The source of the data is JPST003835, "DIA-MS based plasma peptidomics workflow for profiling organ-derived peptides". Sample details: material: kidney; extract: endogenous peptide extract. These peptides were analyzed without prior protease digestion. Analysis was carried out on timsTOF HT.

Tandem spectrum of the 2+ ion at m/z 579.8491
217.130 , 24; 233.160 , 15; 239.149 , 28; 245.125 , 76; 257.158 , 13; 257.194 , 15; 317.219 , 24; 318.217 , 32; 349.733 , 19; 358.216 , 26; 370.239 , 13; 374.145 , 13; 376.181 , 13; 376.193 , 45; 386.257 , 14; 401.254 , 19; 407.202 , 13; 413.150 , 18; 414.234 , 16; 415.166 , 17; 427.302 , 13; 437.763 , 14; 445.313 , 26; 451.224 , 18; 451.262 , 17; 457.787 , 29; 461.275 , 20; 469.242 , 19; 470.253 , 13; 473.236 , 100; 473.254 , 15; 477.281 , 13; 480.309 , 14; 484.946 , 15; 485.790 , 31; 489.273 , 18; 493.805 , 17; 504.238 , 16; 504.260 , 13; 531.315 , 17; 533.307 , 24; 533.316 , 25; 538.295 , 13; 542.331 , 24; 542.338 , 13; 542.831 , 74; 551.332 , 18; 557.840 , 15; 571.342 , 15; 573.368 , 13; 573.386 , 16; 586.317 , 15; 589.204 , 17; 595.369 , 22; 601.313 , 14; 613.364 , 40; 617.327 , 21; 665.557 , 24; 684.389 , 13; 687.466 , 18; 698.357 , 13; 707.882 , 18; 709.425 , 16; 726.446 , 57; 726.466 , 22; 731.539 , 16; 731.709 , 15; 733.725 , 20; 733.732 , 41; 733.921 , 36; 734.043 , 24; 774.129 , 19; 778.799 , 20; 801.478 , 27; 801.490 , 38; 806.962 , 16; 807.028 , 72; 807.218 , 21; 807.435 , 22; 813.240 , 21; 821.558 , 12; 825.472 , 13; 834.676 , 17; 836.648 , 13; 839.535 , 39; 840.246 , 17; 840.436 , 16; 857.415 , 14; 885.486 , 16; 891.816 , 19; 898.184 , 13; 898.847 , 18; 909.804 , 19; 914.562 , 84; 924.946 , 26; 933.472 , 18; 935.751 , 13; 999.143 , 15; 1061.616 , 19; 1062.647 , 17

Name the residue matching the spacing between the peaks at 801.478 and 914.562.
It works out to 113.084, which fits leucine or isoleucine (L/I) (residue mass 113.084).

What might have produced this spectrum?
PFLDIQKKLG
Reliability: high, 99%
Close rivals: none

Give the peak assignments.
473.236	b4
914.562	y8
245.125	b2
485.790	b8++
457.787	y8++
801.478	y7
445.313	y4
358.216	b3
533.316	b9-H2O++
317.219	y3
217.130	a2
542.331	b9++
1061.616	y9
531.315	y9++
586.317	b5
571.342	parent-NH3++
427.302	y4-H2O
573.368	y5
477.281	b8-NH3++

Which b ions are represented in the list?
b2, b3, b4, b5, b8 and b9.

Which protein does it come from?
NADH dehydrogenase [ubiquinone] iron-sulfur protein 5 (Ndufs5, Q99LY9), residues 2 to 11.

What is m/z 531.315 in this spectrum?
The peak at m/z 531.315 is assigned to y9++, which represents the last 9 residues (FLDIQKKLG), charge 2+.